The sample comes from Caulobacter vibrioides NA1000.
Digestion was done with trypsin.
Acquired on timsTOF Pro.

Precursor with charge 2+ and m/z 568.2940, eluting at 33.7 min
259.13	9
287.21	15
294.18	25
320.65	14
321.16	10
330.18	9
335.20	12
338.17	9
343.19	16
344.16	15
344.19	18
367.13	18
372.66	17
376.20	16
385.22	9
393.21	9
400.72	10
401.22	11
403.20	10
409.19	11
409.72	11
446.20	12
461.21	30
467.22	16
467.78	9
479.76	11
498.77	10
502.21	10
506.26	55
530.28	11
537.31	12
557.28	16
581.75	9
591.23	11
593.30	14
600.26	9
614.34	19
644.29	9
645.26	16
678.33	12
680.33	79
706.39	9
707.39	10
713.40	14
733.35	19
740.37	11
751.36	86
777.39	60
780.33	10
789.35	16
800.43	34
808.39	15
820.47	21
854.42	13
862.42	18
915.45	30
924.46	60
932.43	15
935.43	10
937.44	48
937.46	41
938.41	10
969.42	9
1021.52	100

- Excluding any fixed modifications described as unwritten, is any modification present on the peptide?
  Nope.

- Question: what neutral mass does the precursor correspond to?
  1134.573 Da; that is (m/z − 1.00728) times 2.

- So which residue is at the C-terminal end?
  Lysine (K).

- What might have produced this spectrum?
  * VVWASSPDFK, near certain, 99%

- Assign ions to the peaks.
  {"y(2)": 294.18, "b(3)": 385.22, "y(4)": 506.26, "y(5)": 593.30, "y(6)": 680.33, "y(7)-18": 733.35, "y(7)": 751.36, "y(8)": 937.44}